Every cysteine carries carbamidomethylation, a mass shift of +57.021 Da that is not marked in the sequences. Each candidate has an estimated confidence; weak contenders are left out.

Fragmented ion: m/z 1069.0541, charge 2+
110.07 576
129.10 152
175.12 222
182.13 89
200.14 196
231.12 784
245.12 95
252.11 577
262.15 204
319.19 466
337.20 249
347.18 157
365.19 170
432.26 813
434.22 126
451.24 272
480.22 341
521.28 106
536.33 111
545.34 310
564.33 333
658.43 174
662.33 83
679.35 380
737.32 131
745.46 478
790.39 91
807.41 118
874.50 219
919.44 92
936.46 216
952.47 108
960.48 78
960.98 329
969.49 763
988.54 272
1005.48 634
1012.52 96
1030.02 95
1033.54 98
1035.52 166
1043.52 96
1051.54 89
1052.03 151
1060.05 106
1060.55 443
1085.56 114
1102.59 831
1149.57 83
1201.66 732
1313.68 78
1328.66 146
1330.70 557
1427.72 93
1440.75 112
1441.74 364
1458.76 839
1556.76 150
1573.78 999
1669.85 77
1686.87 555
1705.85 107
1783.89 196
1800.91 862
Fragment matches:
y1 +R: 175.12
y2 +S: 262.15
y4 +GL: 432.26
y5 +I: 545.34
y6 +L: 658.43
y7 +S: 745.46
y8 +E: 874.50
y9 +N: 988.54
y10 +N: 1102.59
y11 +V: 1201.66
y12 +E: 1330.70
y13 +Q: 1458.76
y14 +D: 1573.78
y15 +L: 1686.87
y16 +N: 1800.91
y17^2+ +H: 969.49
y18^2+ +K: 1033.54
b2 +AK: 200.14
b3 +H: 337.20
b4 +N: 451.24
b5 +L: 564.33
b6 +D: 679.35
b7 +Q: 807.41
b8 +E: 936.46
b9 +V: 1035.52
b10 +N: 1149.57
b15: 1705.85
y2-NH3: 245.12
y10-NH3: 1085.56
y12-NH3: 1313.68
y13-H2O: 1440.75
y13-NH3: 1441.74
y14-NH3: 1556.76
y15-NH3: 1669.85
y16-NH3: 1783.89
y17-H2O^2+: 960.48
y17-NH3^2+: 960.98
b2-H2O: 182.13
b3-H2O: 319.19
b4-NH3: 434.22
b6-NH3: 662.33
b7-NH3: 790.39
b8-NH3: 919.44
a5: 536.33
prec-H2O^2+: 1060.05
prec-NH3^2+: 1060.55
HN internal: 252.11
HNL internal: 365.19
HNLD internal: 480.22
immonium H: 110.07
Possible sequences:
1. AKHNLDQEVNNESLIGLSR [99%]
Mods: none
Error: +0.6 ppm
Bond coverage: 17 of 18
Measured neutral mass: 2136.094 Da

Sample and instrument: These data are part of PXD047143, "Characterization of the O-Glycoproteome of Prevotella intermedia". Origin (species): Prevotella intermedia ATCC 25611 = DSM 20706. Proteolysis was carried out with trypsin. Acquisition was done on Orbitrap Fusion Lumos.